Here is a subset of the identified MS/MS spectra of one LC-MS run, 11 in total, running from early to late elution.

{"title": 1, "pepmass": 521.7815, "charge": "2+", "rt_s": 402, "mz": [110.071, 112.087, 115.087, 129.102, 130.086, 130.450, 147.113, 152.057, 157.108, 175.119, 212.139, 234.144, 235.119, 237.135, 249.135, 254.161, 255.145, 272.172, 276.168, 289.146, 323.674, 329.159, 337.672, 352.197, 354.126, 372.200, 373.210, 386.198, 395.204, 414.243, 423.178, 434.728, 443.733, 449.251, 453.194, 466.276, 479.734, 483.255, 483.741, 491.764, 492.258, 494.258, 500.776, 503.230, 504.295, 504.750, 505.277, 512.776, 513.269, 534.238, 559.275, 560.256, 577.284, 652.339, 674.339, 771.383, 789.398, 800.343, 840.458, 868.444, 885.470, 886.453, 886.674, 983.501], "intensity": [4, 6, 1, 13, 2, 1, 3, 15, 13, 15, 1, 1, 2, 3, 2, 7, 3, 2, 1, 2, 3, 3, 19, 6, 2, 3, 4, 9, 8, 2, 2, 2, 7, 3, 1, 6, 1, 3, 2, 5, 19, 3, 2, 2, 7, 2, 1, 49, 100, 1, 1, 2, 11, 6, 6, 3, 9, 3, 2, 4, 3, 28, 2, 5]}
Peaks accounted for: 175.12: y1 +R; 272.17: y2 +P; 466.28: y4 +PP; 652.34: y6 +EG; 789.40: y7 +H; 395.20: y7²⁺; 886.45: y8 +P; 443.73: y8²⁺; 254.16: b2 +RP; 577.28: b5 +HEG; 289.15: b5²⁺; 674.34: b6 +P; 337.67: b6²⁺; 771.38: b7 +P; 386.20: b7²⁺; 868.44: b8 +P; 434.73: b8²⁺; 157.11: y1-H2O; 255.15: y2-NH3; 352.20: y3-NH3; 449.25: y4-NH3; 237.14: b2-NH3; 373.21: b3-H2O; 503.23: b4-NH3; 559.28: b5-H2O; 560.26: b5-NH3; 329.16: b6-NH3²⁺; 512.78: precursor-H2O²⁺; 513.27: precursor-NH3²⁺; 235.12: internal PH; 110.07: imm(H); 112.09: imm(R-NH3)
Top candidate: RPHEGPPPR (confidence 0.99)

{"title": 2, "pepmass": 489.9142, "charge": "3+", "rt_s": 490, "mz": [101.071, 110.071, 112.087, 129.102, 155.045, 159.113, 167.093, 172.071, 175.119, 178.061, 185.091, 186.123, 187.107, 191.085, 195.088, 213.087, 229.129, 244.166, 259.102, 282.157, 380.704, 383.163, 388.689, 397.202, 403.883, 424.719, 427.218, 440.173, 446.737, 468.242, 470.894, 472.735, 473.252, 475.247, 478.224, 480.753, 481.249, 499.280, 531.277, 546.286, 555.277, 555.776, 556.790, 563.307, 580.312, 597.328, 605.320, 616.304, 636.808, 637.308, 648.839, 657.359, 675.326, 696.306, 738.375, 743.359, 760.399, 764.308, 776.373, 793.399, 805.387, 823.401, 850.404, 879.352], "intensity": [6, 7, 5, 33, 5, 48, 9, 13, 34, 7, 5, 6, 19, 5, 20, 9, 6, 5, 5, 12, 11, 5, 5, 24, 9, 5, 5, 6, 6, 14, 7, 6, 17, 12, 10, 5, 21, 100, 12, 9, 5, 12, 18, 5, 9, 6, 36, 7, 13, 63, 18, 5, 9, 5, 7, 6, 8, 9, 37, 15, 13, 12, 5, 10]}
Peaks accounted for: 175.12: y1 +R; 657.36: y6; 499.28: y9²⁺ +PSR; 556.79: y10²⁺ +D; 605.32: y11²⁺ +P; 403.88: y11³⁺; 648.84: y12²⁺ +S; 172.07: b2 +GN; 259.10: b3 +S; 155.05: b2-NH3; 101.07: imm(Q); 112.09: imm(R-NH3)
Top candidate: GNSPDPSRPVAQSR (confidence 0.90)

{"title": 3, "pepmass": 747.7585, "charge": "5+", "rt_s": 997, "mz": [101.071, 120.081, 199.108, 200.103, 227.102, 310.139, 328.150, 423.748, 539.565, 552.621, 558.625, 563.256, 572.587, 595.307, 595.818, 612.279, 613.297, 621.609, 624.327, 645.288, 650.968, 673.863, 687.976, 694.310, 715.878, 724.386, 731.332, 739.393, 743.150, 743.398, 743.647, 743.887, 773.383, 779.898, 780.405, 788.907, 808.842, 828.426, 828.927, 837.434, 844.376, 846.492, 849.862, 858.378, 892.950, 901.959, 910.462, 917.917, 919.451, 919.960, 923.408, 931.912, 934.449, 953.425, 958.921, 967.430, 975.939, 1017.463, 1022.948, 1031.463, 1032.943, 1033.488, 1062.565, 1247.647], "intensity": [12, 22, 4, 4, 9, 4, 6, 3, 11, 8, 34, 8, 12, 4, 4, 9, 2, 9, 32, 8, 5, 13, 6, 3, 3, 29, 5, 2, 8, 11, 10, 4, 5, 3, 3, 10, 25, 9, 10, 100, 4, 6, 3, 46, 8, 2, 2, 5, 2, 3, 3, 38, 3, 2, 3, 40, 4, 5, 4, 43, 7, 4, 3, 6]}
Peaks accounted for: 846.49: y7; 423.75: y7²⁺; 1062.57: y9 +SE; 595.82: y11²⁺ +GA; 1247.65: y12 +G; 624.33: y12²⁺; 673.86: y13²⁺ +V; 724.39: y14²⁺ +T; 788.91: y15²⁺ +E; 837.43: y16²⁺ +P; 558.63: y16³⁺; 694.31: b11²⁺; 808.84: b14²⁺ +GGD; 539.57: b14³⁺; 858.38: b15²⁺ +V; 572.59: b15³⁺; 931.91: b16²⁺ +F; 621.61: b16³⁺; 967.43: b17²⁺ +A; 645.29: b17³⁺; 1031.46: b18²⁺ +Q; 687.98: b18³⁺; 715.88: y14-NH3²⁺; 779.90: y15-H2O²⁺; 828.43: y16-H2O²⁺; 828.93: y16-NH3²⁺; 892.95: y17-NH3²⁺; 849.86: b15-NH3²⁺; 958.92: b17-NH3²⁺; 1022.95: b18-NH3²⁺; 934.45: precursor⁴⁺; 199.11: internal PE-CO; 200.10: internal AQ; 227.10: internal PE; 310.14: internal PET-H2O; 328.15: internal PET; 101.07: imm(Q); 120.08: imm(F); 780.41: y15-H2O²⁺ iso1
Top candidate: NAEQQERHEQHGGDVFAQPETVGGASEGPFNKRK (confidence 0.90)

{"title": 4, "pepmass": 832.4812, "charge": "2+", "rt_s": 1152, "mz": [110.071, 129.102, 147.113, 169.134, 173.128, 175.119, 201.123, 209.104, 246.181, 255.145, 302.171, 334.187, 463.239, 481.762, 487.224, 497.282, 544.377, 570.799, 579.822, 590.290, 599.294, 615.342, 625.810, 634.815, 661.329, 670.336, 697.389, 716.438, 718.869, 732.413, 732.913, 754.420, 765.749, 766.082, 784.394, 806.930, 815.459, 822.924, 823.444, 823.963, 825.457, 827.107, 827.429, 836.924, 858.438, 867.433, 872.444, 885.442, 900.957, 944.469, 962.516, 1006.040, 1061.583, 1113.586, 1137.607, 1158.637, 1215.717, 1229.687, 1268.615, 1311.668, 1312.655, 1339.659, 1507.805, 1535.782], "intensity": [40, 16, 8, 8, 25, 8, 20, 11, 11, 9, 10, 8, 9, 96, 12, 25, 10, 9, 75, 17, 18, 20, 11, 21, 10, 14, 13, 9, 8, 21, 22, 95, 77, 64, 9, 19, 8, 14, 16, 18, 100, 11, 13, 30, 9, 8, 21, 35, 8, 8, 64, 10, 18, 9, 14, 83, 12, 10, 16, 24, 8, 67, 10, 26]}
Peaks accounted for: 147.11: y1 +K; 246.18: y2 +V; 544.38: y5 +GKL; 1215.72: y12; 732.41: y14²⁺ +TF; 201.12: b2 +TV; 302.17: b3 +T; 129.10: y1-H2O; 173.13: a2; 823.96: precursor-NH3²⁺; 732.91: y14²⁺ iso1
Top candidate: TVTFSNGLKGDGKLVK (confidence 0.90)

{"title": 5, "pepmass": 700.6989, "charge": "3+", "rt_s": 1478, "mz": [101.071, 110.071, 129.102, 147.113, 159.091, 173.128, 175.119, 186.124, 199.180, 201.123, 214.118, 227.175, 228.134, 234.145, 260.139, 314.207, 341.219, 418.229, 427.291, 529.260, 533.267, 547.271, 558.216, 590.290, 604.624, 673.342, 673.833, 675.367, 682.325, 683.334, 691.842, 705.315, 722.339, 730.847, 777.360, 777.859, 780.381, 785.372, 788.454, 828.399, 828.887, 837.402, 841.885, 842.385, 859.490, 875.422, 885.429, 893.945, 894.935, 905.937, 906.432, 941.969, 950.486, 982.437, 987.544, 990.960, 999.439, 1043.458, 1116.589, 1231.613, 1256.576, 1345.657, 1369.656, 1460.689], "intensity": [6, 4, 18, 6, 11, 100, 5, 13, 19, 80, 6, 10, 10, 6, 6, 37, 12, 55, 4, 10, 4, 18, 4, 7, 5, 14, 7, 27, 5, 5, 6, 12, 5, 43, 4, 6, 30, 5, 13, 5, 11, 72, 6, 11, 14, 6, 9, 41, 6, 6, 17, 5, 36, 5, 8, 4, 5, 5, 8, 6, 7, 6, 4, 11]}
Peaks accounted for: 147.11: y1 +K; 234.15: y2 +S; 418.23: y4 +PS; 547.27: y5 +E; 675.37: y6 +K; 788.45: y7 +I; 859.49: y8 +A; 987.54: y9 +Q; 1116.59: y10 +E; 1231.61: y11 +D; 1345.66: y12 +N; 1460.69: y13 +D; 730.85: y13²⁺; 780.38: y14²⁺ +V; 837.40: y15²⁺ +N; 893.95: y16²⁺ +L; 950.49: y17²⁺ +L; 201.12: b2 +TV; 314.21: b3 +L; 427.29: b4 +L; 129.10: y1-H2O; 529.26: y5-H2O; 722.34: y13-NH3²⁺; 828.40: y15-H2O²⁺; 828.89: y15-NH3²⁺; 885.43: y16-NH3²⁺; 941.97: y17-NH3²⁺; 173.13: a2; 186.12: internal NV-CO; 199.18: internal LL-CO; 214.12: internal NV; 227.18: internal LL; 228.13: internal LN; 341.22: internal LLN; 101.07: imm(Q)
Top candidate: TVLLNVDNDEQAIKEPSSK (confidence 0.99)

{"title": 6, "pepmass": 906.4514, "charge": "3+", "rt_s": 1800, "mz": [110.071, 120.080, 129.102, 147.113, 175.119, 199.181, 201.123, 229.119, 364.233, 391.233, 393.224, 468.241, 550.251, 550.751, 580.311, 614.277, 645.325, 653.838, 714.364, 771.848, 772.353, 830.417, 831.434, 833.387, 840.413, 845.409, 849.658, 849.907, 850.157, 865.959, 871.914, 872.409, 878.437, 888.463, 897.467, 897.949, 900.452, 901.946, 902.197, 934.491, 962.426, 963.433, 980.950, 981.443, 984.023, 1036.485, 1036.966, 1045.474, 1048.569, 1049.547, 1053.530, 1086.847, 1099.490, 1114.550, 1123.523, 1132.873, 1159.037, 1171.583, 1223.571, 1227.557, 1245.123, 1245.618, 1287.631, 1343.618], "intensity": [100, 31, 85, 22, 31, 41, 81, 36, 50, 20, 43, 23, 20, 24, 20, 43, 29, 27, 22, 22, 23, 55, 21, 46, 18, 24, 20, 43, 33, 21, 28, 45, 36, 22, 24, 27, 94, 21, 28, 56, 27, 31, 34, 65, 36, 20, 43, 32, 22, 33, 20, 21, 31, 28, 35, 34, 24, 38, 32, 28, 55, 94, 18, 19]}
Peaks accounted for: 147.11: y1 +K; 865.96: y14²⁺; 934.49: y15²⁺ +H; 984.02: y16²⁺ +V; 1049.55: y17²⁺ +M; 1171.58: y19²⁺ +DE; 1245.12: y20²⁺ +F; 830.42: y20³⁺; 229.12: b2 +EV; 1036.49: b17²⁺; 129.10: y1-H2O; 201.12: a2; 900.45: precursor-H2O³⁺; 110.07: imm(H); 120.08: imm(F); 1245.62: y20²⁺ iso1
Top candidate: EVFDEMVHIEEEEKQKAEELKK (confidence 0.90)

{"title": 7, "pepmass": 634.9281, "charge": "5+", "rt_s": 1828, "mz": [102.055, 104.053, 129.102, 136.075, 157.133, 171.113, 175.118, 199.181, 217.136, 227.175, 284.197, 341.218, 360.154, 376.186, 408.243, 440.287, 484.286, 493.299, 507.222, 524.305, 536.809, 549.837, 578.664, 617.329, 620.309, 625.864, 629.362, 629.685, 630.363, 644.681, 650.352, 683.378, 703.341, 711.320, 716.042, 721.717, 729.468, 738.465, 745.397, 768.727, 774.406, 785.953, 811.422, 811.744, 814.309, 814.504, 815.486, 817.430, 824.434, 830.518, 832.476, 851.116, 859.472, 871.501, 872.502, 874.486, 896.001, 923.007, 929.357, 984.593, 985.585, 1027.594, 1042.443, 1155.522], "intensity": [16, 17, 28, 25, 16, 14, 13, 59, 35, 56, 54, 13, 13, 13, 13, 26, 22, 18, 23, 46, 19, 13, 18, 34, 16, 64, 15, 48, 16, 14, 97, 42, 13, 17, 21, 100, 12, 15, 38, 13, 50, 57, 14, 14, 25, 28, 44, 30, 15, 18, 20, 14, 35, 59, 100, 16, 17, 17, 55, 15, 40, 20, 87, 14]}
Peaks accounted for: 729.47: y7; 830.52: y8 +T; 484.29: y9²⁺ +H; 617.33: y19³⁺; 650.35: y20³⁺ +V; 683.38: y21³⁺ +V; 721.72: y22³⁺ +D; 745.40: y23³⁺ +A; 774.41: y24³⁺ +S; 817.43: y25³⁺ +E; 851.12: y26³⁺ +T; 360.15: b3 +MID; 507.22: b4 +F; 620.31: b5 +L; 129.10: y1-H2O; 703.34: b6-H2O; 217.14: a2; 284.20: internal VIA; 376.19: internal IDF; 102.06: imm(E); 104.05: imm(M)
Top candidate: MIDFLTESADVVARGQGGNNAGHTVIANGKK (confidence 0.90)

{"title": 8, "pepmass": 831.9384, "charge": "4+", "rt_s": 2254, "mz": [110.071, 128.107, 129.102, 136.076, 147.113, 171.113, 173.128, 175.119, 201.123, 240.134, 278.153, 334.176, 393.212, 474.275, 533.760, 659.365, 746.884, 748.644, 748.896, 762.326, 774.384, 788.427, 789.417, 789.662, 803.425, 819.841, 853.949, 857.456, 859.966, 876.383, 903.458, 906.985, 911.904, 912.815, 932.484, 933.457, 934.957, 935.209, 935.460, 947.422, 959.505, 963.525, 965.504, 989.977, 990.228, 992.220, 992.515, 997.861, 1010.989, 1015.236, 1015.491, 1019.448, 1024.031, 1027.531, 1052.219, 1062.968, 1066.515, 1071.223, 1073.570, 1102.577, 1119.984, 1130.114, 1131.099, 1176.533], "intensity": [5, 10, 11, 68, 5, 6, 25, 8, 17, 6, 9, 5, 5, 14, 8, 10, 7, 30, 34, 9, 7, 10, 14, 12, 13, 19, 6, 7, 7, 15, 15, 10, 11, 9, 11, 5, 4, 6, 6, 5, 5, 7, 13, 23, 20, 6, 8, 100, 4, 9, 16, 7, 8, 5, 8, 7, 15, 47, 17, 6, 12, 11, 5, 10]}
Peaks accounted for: 175.12: y1 +R; 788.43: y6; 903.46: y7 +D; 1066.52: y8 +Y; 533.76: y8²⁺; 933.46: y16²⁺; 965.50: y25³⁺; 997.86: y26³⁺ +P; 748.64: y26⁴⁺; 1052.22: y27³⁺ +Y; 1071.22: y28³⁺ +G; 171.11: b2 +IG; 334.18: b3 +Y; 959.51: b18²⁺; 1024.03: b19²⁺ +E; 1073.57: b20²⁺ +V; 1130.11: b21²⁺ +I; 932.48: b25³⁺; 136.08: imm(Y); 748.90: y26⁴⁺ iso1
Top candidate: IGYPVMVRPSFVLGGRGMEVIYDEENLKR (confidence 0.90)

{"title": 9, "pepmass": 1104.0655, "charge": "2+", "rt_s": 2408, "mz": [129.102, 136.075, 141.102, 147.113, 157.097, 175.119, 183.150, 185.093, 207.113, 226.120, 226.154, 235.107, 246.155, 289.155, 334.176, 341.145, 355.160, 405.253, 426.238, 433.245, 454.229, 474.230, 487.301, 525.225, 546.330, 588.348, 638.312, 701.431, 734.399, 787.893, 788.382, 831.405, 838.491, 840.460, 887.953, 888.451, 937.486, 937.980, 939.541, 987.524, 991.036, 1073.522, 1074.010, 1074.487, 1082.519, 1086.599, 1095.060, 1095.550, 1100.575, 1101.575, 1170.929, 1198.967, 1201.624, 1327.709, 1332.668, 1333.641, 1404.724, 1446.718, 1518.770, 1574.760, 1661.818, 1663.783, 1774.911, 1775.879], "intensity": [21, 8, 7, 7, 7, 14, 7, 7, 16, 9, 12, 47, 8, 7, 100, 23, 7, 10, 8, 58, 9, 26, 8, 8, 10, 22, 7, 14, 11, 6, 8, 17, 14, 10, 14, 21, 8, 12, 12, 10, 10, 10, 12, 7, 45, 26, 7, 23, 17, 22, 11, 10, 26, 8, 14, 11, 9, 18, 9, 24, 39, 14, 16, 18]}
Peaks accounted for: 175.12: y1 +R; 246.16: y2 +A; 487.30: y4 +QI; 588.35: y5 +T; 701.43: y6 +L; 838.49: y7 +H; 939.54: y8 +T; 1086.60: y9 +F; 1201.62: y10 +D; 1332.67: y11 +M; 1446.72: y12 +N; 1574.76: y14 +GA; 787.89: y14²⁺; 1661.82: y15 +S; 831.41: y15²⁺; 1774.91: y16 +I; 887.95: y16²⁺; 937.49: y17²⁺ +V; 235.11: b2 +SF; 334.18: b3 +V; 433.25: b4 +V; 546.33: b5 +I; 207.11: a2; 405.25: a4; 1095.06: precursor-H2O²⁺; 1095.55: precursor-NH3²⁺; 888.45: y16²⁺ iso1; 937.98: y17²⁺ iso1
Top candidate: SFVVISGANMDFTHLTQIAR (confidence 0.99)

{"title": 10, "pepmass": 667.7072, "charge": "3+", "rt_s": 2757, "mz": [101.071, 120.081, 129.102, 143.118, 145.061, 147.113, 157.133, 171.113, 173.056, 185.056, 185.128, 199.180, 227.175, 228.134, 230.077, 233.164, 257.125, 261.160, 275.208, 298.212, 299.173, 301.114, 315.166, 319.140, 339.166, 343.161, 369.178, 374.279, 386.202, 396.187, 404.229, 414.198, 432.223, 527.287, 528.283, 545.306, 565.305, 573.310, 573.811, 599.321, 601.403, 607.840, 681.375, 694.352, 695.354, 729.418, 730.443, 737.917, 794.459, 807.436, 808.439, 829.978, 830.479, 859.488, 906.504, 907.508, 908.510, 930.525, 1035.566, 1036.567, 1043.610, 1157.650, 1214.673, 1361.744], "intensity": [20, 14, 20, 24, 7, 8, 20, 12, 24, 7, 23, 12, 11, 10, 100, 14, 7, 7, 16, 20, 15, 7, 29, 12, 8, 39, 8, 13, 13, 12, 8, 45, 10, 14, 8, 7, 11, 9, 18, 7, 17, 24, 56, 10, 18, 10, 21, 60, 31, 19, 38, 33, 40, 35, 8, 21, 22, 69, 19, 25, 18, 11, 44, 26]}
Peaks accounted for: 147.11: y1 +K; 275.21: y2 +K; 374.28: y3 +V; 601.40: y6 +GAV; 730.44: y7 +E; 859.49: y8 +E; 930.53: y9 +A; 1043.61: y10 +L; 1157.65: y11 +N; 1214.67: y12 +G; 607.84: y12²⁺; 1361.74: y13 +F; 681.38: y13²⁺; 737.92: y14²⁺ +L; 794.46: y15²⁺ +I; 829.98: y16²⁺ +A; 173.06: b2 +DG; 230.08: b3 +G; 343.16: b4 +L; 414.20: b5 +A; 527.29: b6 +I; 129.10: y1-H2O; 396.19: b5-H2O; 145.06: a2; 315.17: a4; 386.20: a5; 157.13: internal LA-CO; 185.13: internal LA; 199.18: internal IL-CO; 227.18: internal IL; 228.13: internal NL; 233.16: internal LF-CO; 261.16: internal LF; 298.21: internal LAI; 319.14: internal FGN; 432.22: internal LFGN; 120.08: imm(F); 830.48: y16²⁺ iso1
Top candidate: DGGLAILFGNLAEEGAVVKK (confidence 0.99)
Probable second peptide in the scan: GLQQVIENYLR, 2+, precursor 666.87. Ions: 171.11: b2; 299.17: b3; 565.31: y4; 694.35: y5; 807.44: y6; 906.50: y7

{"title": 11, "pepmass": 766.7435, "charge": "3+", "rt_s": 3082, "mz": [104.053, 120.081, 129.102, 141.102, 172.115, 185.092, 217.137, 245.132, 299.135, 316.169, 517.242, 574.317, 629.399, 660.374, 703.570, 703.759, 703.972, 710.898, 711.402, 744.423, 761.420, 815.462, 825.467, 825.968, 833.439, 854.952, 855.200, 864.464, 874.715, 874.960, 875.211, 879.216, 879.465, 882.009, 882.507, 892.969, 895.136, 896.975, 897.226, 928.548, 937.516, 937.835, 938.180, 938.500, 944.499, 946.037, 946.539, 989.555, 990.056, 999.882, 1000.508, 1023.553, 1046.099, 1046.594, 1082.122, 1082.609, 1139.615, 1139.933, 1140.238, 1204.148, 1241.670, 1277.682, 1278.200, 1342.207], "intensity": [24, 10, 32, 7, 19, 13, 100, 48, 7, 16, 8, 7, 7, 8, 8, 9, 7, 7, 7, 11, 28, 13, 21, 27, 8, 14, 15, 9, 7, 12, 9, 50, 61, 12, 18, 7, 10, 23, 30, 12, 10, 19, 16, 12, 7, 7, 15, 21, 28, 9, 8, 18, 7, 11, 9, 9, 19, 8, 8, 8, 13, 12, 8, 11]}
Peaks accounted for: 574.32: y5; 744.42: y7 +AV; 815.46: y8 +A; 944.50: y9 +E; 1241.67: y12 +PSL; 892.97: y17²⁺; 129.10: y1-H2O
Top candidate: EATVISIEDVPSLEAAVAELNK (confidence 0.90)

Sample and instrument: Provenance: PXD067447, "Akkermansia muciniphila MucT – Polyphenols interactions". The specimen is from Akkermansia muciniphila ATCC BAA-835. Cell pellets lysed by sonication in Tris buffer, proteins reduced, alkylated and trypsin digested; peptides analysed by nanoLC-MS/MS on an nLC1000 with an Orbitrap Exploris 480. The sample: strain: MucT (ATCC BAA-835); material: cells; medium: basal medium; treatment: vehicle control; time: 21 h. Proteins were digested with trypsin. Instrument: Orbitrap Exploris 480, HCD.